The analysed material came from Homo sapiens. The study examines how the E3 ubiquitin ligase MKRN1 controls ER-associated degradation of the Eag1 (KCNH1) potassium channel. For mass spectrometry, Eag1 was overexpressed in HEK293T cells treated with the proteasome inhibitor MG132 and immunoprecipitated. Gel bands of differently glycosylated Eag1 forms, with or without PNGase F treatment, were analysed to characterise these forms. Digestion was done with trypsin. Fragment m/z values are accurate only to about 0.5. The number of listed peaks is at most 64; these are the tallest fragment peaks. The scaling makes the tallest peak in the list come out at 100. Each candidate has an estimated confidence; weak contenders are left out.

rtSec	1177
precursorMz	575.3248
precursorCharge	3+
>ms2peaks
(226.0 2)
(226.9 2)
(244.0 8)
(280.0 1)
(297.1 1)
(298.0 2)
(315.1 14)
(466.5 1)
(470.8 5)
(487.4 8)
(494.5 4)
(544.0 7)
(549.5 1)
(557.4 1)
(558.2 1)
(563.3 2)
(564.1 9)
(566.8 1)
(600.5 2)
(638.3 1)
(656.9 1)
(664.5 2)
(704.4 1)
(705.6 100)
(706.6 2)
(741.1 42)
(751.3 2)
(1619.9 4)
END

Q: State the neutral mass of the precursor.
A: Taking the proton mass 1.00728 off the m/z and then multiplying by 3 gives 1722.953 Da.

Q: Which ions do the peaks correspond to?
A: 664.5 (y5), 487.4 (y8^2), 544.0 (y9^2), 600.5 (y10^2), 705.6 (y12^2), 470.8 (y12^3), 741.1 (y13^2), 494.5 (y13^3), 244.0 (b2), 315.1 (b3), 638.3 (b6), 751.3 (b7), 226.0 (b2-H2O), 298.0 (b3-NH3)

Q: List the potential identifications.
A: NEAPLILPPDHPVRR - 99%

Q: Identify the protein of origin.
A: Voltage-gated delayed rectifier potassium channel KCNH1 (KCNH1, O95259), residues 725 to 739.

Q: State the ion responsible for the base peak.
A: The annotation at m/z 705.6 is y12^2, which stands for the last 12 residues (PLILPPDHPVRR), charge 2+.

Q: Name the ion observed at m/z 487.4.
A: The peak at m/z 487.4 belongs to y8^2, i.e. the last 8 residues (PPDHPVRR), charge 2+.

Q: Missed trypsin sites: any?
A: 1 altogether: after R14.